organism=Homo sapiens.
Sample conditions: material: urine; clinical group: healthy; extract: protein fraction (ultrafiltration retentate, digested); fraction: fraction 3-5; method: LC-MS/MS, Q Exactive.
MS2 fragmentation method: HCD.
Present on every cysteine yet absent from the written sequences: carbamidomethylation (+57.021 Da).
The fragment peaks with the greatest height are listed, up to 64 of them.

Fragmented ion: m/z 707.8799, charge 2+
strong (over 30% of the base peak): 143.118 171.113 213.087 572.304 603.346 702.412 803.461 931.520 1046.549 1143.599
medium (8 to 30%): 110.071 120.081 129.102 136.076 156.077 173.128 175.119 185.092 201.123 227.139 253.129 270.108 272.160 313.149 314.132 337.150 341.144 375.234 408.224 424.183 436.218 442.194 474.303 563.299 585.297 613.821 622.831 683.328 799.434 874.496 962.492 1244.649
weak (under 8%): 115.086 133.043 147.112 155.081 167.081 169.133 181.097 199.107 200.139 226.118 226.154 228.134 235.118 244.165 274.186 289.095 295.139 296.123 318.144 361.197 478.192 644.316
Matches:
  AVTPDGATVEVTVR, probability 99%
Elemental formula: C60H103N17O22
Theoretical neutral mass: 1413.7464 Da
Mass error: -0.8 ppm
Matched intensity: 74%
Protein: Protocadherin-16 (DCHS1, Q96JQ0)
Location: 119-132
Order taken from the database: A1-V2
Peak labels: 143.12 is a2, 171.11 is b2, 173.13 is VT-CO internal, 175.12 is y1, 181.10 is TP-H2O internal, 185.09 is PD-CO internal, 199.11 is TP internal, 201.12 is VT internal, 213.09 is PD internal, 244.17 is a3, 270.11 is PDG internal, 272.16 is b3, 274.19 is y2, 296.12 is TPD-H2O internal, 314.13 is TPD internal, 341.14 is PDGA internal, 375.23 is y3, 442.19 is PDGAT internal, 474.30 is y4, 563.30 is y11-H2O++, 572.30 is y11++, 603.35 is y5, 613.82 is y12-H2O++, 622.83 is y12++, 702.41 is y6, 803.46 is y7, 874.50 is y8, 931.52 is y9, 1046.55 is y10, 1143.60 is y11, 1244.65 is y12